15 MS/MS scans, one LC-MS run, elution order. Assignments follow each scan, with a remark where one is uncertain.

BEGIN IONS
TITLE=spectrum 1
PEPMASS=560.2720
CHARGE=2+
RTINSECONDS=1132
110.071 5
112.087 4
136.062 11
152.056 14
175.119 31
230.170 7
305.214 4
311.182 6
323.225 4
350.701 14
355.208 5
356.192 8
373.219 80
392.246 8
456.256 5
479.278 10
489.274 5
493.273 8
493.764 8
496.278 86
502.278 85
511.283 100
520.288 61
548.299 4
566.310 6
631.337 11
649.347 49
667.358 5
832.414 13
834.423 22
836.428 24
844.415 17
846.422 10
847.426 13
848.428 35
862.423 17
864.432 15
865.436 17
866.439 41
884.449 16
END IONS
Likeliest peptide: [TMTpro]-SSST[Phospho]PTR
Conf.: very high
Calculated mass: 1118.5294 Da
Bond coverage: 5 of 6
Peak labels:
112.087 → immonium R-17
175.119 → y1
305.214 → tag ion
355.208 → y3-18
356.192 → y3-17
373.219 → y3
392.246 → b1
456.256 → y4-98
479.278 → b2
511.283 → p-98(2+)
548.299 → b3-18
566.310 → b3
649.347 → b4-98

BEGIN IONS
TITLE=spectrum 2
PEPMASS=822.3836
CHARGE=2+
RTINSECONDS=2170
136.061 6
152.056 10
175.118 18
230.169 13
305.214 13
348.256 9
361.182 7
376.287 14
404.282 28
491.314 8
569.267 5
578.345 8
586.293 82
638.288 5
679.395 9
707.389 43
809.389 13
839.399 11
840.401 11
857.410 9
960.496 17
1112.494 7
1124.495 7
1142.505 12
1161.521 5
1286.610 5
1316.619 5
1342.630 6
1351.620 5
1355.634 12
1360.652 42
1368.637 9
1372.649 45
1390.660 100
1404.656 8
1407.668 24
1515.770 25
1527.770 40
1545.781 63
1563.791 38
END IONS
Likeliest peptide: [TMTpro]-VSSEPSS[Phospho]PQGER
Conf.: moderate
Also possible: [TMTpro]-VSSEPS[Phospho]SPQGER - very low
Peak labels, assuming the first:
175.118 → y1
305.214 → tag ion
361.182 → y3
376.287 → a1
404.282 → b1
491.314 → b2
569.267 → y5-17
578.345 → b3
586.293 → y5
679.395 → a4
707.389 → b4
839.399 → y8-98
840.401 → y8-98+i
960.496 → b7-98
1142.505 → y11-98

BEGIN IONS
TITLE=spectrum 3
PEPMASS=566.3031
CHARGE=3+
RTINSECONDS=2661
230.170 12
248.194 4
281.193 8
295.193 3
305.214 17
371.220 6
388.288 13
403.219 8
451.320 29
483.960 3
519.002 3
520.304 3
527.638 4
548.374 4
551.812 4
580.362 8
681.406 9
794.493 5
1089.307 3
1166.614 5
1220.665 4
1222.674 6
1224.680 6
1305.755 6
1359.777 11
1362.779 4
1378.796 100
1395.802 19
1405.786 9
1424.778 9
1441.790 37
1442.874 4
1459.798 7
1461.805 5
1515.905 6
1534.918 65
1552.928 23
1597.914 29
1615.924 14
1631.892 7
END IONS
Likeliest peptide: [TMTpro]-RQM[Oxidation]S[Phospho]LTEK[TMTpro]
Conf.: high
Calculated mass: 1695.8876 Da
Bond coverage: 5 of 7
Peak labels:
295.193 → b2(2+)
305.214 → tag ion
403.219 → b4-98(2+)
451.320 → y1
580.362 → y2
681.406 → y3
794.493 → y4

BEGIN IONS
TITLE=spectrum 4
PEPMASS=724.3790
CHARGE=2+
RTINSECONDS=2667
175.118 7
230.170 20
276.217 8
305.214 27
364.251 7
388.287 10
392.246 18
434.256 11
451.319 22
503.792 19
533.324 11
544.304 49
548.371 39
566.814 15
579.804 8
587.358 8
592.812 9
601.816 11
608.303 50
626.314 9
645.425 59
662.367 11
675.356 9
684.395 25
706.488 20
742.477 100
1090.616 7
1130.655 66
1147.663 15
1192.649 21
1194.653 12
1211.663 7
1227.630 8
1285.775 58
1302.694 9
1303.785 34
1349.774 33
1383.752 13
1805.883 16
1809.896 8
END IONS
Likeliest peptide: [TMTpro]-SM[Oxidation]S[Phospho]PPPK[TMTpro]
Conf.: very high
Calculated mass: 1446.7439 Da
Bond coverage: 5 of 6
Peak labels:
305.214 → tag ion
364.251 → a1
392.246 → b1
451.319 → y1
548.371 → y2
608.303 → b3-98
645.425 → y3
742.477 → y4

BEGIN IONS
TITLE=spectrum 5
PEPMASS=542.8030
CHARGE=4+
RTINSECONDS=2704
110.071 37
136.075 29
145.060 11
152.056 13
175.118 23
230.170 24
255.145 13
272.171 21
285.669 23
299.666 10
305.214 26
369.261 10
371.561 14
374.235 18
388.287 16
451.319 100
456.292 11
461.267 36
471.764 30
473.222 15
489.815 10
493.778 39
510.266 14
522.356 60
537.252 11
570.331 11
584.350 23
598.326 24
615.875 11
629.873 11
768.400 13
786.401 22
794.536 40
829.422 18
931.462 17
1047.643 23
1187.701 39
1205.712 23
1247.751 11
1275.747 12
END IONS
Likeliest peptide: [TMTpro]-K[TMTpro]GPSSTGAS[Phospho]GQAK[TMTpro]
Conf.: low
Also possible: [TMTpro]-K[TMTpro]GPSS[Phospho]TGASGQAK[TMTpro] - very low; [TMTpro]-K[TMTpro]GPSST[Phospho]GASGQAK[TMTpro] - very low
Peak labels, assuming the first:
305.214 → tag ion
369.261 → b1(2+)
451.319 → y1
489.815 → b4(2+)
522.356 → y2
794.536 → b2
1047.643 → b5-18
1205.712 → b7-18

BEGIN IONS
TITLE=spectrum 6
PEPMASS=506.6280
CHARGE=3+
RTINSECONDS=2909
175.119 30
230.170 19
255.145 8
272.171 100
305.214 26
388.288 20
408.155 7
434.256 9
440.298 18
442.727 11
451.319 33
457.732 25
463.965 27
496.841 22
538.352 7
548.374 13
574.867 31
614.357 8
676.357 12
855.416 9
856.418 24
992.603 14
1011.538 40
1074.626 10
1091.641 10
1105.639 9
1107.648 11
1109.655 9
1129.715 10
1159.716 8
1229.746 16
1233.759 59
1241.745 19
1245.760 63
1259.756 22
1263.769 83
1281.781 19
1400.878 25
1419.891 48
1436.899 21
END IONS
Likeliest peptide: [TMTpro]-K[TMTpro]AALSS[Phospho]PR
Conf.: high
Calculated mass: 1516.8624 Da
Bond coverage: 4 of 7
Peak labels:
175.119 → y1
255.145 → y2-17
272.171 → y2
305.214 → tag ion
440.298 → b3(2+)
496.841 → b4(2+)
574.867 → b6-98(2+)
1245.760 → b7-98

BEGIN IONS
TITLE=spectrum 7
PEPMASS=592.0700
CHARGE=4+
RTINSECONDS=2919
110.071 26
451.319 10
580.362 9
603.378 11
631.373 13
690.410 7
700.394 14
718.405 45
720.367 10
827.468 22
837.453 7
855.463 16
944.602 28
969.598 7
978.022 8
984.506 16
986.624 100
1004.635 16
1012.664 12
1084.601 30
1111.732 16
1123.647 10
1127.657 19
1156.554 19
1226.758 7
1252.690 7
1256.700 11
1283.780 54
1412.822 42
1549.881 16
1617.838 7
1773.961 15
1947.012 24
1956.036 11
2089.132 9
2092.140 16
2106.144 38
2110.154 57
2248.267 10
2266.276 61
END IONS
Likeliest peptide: [TMTpro]-S[Phospho]VSASHEGDVK[TMTpro]EK[TMTpro]
Conf.: moderate
Also possible: [TMTpro]-SVS[Phospho]ASHEGDVK[TMTpro]EK[TMTpro] - very low; [TMTpro]-SVSAS[Phospho]HEGDVK[TMTpro]EK[TMTpro] - very low
Peak labels, assuming the first:
110.071 → immonium H
451.319 → y1
580.362 → y2
631.373 → b4-98
718.405 → b5-98
855.463 → b6-98
984.506 → b7-98
1012.664 → y3
1111.732 → y4
1156.554 → b9-98
1226.758 → y5
1283.780 → y6
1412.822 → y7
1549.881 → y8

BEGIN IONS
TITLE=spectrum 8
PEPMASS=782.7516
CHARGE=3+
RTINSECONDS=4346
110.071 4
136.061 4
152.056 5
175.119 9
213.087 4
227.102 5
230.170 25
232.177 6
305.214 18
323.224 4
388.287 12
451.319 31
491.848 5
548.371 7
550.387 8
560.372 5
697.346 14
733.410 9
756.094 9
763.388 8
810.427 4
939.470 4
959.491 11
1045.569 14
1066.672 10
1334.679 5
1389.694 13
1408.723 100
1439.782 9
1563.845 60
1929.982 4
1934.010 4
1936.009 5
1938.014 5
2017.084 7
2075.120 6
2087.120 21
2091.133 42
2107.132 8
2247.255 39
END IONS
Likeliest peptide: [TMTpro]-GGYDLES[Phospho]EEK[TMTpro]VK[TMTpro]
Conf.: high
Calculated mass: 2345.2337 Da
Bond coverage: 6 of 11
Peak labels:
305.214 → tag ion
451.319 → y1
491.848 → y3(2+)
550.387 → y2
697.346 → b4
810.427 → b5
939.470 → b6

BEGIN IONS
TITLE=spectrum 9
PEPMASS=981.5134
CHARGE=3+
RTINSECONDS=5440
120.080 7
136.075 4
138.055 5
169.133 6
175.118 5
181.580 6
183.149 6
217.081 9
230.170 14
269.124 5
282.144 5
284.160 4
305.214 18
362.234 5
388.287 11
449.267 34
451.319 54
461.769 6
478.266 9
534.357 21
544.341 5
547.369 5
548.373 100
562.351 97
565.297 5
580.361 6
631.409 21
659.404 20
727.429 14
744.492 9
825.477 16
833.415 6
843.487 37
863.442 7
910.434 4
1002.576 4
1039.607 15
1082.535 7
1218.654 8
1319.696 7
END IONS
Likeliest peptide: [TMTpro]-GSLPPSPVSQGTLTSEEELT[Phospho]PK[TMTpro]
Conf.: very high
Calculated mass: 2941.5182 Da
Bond coverage: 8 of 21
Peak labels:
217.081 → internal SE
282.144 → internal PPS
284.160 → internal SPV
305.214 → tag ion
362.234 → b1
449.267 → b2
451.319 → y1
478.266 → internal PPSPV
534.357 → a3
544.341 → b3-18
548.373 → y2
562.351 → b3
565.297 → internal PPSPVS
631.409 → y3-98
659.404 → b4
744.492 → y4-98
825.477 → b6-18
843.487 → b6
1002.576 → y6-98
1039.607 → b8
1082.535 → y6-18
1218.654 → y8-98
1319.696 → y9-98

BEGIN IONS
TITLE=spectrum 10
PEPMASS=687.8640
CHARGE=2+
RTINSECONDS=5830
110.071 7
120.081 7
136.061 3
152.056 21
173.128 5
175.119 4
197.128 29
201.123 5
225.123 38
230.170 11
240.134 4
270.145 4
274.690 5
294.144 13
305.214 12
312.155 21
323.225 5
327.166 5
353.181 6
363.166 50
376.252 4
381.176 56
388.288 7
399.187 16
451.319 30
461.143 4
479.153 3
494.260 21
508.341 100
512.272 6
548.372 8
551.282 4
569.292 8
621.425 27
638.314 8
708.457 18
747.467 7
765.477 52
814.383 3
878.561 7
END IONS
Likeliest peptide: [Acetyl]-SIS[Phospho]SLGSIGK[TMTpro]
Conf.: low
Also possible: [Acetyl]-S[Phospho]ISSLGSIGK[TMTpro] - low; [Acetyl]-SISS[Phospho]LGSIGK[TMTpro] - very low
Peak labels, assuming the first:
173.128 → internal SL-28
201.123 → internal SL
225.123 → b2-18
305.214 → tag ion
312.155 → b3-98
399.187 → b4-98
451.319 → y1
479.153 → b4-18
508.341 → y2
512.272 → b5-98
569.292 → b6-98
621.425 → y3
708.457 → y4
747.467 → y5-18
765.477 → y5
878.561 → y6

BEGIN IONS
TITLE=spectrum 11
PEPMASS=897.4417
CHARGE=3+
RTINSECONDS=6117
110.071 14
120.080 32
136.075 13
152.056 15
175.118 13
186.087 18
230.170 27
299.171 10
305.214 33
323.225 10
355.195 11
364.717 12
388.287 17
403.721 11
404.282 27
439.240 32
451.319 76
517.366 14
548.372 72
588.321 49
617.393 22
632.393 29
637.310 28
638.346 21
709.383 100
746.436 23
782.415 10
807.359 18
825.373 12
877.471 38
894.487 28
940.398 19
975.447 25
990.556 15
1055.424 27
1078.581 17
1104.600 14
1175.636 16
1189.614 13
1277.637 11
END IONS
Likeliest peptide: [TMTpro]-TYS[Phospho]APAINAIQGGAFES[Phospho]PK[TMTpro]
Conf.: moderate
Also possible: [TMTpro]-T[Phospho]YSAPAINAIQGGAFES[Phospho]PK[TMTpro] - very low
Peak labels, assuming the first:
120.080 → immonium F
136.075 → immonium Y
186.087 → internal NA
299.171 → internal AIN
305.214 → tag ion
451.319 → y1
548.372 → y2
617.393 → y3-98
638.346 → b3-98
709.383 → b4-98
746.436 → y4-98
807.359 → b4
877.471 → b6-98
975.447 → b6
990.556 → b7-98
1078.581 → y8-98
1104.600 → b8-98
1175.636 → b9-98

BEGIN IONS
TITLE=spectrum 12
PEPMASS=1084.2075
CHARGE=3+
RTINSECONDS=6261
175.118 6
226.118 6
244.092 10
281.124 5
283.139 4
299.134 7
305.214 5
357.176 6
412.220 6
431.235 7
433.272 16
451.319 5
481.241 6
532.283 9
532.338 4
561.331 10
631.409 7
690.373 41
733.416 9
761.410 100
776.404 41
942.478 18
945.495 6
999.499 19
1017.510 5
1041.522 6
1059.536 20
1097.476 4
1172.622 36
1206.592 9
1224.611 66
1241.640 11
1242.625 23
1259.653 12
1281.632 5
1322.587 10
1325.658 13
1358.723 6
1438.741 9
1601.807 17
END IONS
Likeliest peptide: [TMTpro]-QQEAPSNLSVNELLTPQGPS[Phospho]PFTQQR
Conf.: very high
Calculated mass: 3249.5992 Da
Bond coverage: 16 of 25
Peak labels:
175.118 → y1
226.118 → internal PQ
244.092 → internal NE
281.124 → internal PSN-18
283.139 → internal PQG
299.134 → internal PSN
305.214 → tag ion
357.176 → internal NEL
412.220 → internal PSNL
431.235 → y3
433.272 → b1
532.283 → y4
561.331 → b2
690.373 → b3
733.416 → a4
761.410 → b4
776.404 → y6
942.478 → y8-98
945.495 → b6
999.499 → y9-98
1041.522 → b7-18
1059.536 → b7
1097.476 → y9
1172.622 → b8
1224.611 → y11-98
1241.640 → b9-18
1242.625 → b9-17
1259.653 → b9
1322.587 → y11
1325.658 → y12-98
1358.723 → b10
1438.741 → y13-98
1601.807 → b12

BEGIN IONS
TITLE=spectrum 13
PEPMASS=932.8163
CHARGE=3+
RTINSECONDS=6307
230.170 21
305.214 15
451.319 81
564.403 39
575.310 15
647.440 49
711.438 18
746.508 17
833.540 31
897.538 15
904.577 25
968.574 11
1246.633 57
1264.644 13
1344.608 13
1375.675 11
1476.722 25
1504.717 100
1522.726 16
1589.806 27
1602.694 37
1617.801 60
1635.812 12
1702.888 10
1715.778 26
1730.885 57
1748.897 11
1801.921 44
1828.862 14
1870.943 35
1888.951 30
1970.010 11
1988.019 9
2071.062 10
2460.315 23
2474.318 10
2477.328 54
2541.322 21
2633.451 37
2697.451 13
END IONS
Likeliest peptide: [TMTpro]-SNS[Phospho]GRELTDEEILASVM[Oxidation]IK[TMTpro]
Conf.: moderate
Also possible: [TMTpro]-SNSGRELT[Phospho]DEEILASVM[Oxidation]IK[TMTpro] - very low; [TMTpro]-S[Phospho]NSGRELTDEEILASVM[Oxidation]IK[TMTpro] - very low
Peak labels, assuming the first:
305.214 → tag ion
451.319 → y1
564.403 → y2
575.310 → b3-98
647.440 → y3-64
711.438 → y3
746.508 → y4-64
833.540 → y5-64
897.538 → y5
904.577 → y6-64
968.574 → y6
1246.633 → b9-98
1344.608 → b9
1375.675 → b10-98
1504.717 → b11-98
1602.694 → b11
1617.801 → b12-98
1715.778 → b12
1730.885 → b13-98
1801.921 → b14-98
1828.862 → b13
1888.951 → b15-98
1988.019 → b16-98

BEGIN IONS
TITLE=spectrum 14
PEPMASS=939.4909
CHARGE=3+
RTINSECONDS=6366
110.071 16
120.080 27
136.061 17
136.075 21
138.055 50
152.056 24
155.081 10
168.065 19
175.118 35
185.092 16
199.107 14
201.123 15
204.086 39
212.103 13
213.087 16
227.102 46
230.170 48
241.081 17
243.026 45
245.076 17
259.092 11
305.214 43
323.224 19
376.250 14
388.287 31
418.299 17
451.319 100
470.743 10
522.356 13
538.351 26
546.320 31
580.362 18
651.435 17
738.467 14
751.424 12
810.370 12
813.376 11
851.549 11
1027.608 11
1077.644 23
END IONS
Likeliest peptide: [TMTpro]-ATS[Phospho]PSNNVDEVQIPEISLSK[TMTpro]
Conf.: moderate
Also possible: [TMTpro]-AT[Phospho]SPSNNVDEVQIPEISLSK[TMTpro] - very low
Peak labels, assuming the first:
305.214 → tag ion
376.250 → b1
451.319 → y1
538.351 → y2
546.320 → b3-98
651.435 → y3
738.467 → y4
810.370 → b5-18
851.549 → y5
1077.644 → y7

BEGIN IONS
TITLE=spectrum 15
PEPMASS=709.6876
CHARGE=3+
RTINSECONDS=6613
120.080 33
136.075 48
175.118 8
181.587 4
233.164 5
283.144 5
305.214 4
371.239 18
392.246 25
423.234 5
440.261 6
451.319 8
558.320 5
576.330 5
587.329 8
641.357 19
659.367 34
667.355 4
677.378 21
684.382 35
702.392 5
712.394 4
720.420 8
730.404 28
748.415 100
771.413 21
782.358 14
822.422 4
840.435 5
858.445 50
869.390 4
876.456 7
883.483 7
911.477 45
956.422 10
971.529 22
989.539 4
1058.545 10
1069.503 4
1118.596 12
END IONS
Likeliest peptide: [TMTpro]-SPSTAYFLSSPFS[Phospho]PVR
Conf.: very high
Calculated mass: 2126.0410 Da
Bond coverage: 11 of 15
Peak labels:
120.080 → immonium F
136.075 → immonium Y
175.118 → y1
305.214 → tag ion
371.239 → y3
392.246 → b1
440.261 → y4-98
558.320 → b3-18
576.330 → b3
587.329 → y5-98
659.367 → b4-18
677.378 → b4
684.382 → y6-98
720.420 → a5
730.404 → b5-18
748.415 → b5
771.413 → y7-98
782.358 → y6
858.445 → y8-98
869.390 → y7
883.483 → a6
911.477 → b6
956.422 → y8
971.529 → y9-98
1058.545 → b7
1069.503 → y9
1118.596 → y10-98

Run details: Species sampled: Mus musculus. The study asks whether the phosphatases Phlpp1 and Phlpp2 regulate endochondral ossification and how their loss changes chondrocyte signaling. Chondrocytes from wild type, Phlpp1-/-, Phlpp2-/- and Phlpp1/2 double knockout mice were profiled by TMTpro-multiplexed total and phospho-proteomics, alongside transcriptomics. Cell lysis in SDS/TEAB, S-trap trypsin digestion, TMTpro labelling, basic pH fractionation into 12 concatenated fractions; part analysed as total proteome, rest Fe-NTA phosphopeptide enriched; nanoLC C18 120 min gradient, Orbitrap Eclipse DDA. Digestion protease: trypsin.